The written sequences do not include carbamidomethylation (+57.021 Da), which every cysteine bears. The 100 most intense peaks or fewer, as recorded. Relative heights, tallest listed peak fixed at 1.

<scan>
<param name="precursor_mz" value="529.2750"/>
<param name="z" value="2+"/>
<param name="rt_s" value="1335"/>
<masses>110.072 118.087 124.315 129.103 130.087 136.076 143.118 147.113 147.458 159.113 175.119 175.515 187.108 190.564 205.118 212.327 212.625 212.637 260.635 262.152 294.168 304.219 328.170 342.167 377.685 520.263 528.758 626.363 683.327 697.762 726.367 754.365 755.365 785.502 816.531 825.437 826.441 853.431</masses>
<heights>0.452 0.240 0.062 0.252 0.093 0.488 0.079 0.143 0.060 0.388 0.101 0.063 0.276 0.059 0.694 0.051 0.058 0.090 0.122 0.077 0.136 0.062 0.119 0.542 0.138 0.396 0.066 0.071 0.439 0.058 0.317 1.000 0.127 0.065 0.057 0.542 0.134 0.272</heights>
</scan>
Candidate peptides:
* RHPEYAVSV, probability 99%
Modifications: none
Explained intensity: 75%
Protein's organism: Bos taurus
Specificity: one end was not made by the enzyme
Fragment annotation:
* 118.09 = y1+
* 205.12 = y2+
* 294.17 = b2+
* 520.26 = b4+
* 260.64 = b4++
* 683.33 = b5+
* 342.17 = b5++
* 754.37 = b6+
* 377.69 = b6++
* 853.43 = b7+
* 187.11 = y2-H2O+
* 726.37 = a6+
* 825.44 = a7+
* 110.07 = imm H
* 136.08 = imm Y
* 755.37 = b6+ 13C
* 826.44 = a7+ 13C

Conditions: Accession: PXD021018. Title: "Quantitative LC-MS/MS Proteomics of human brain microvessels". Material from Homo sapiens was analysed. Experimental condition: material: brain microvessels; extract: tryptic peptides (FASP). The digesting enzyme was trypsin. How were the spectra acquired? On Q Exactive HF, using HCD.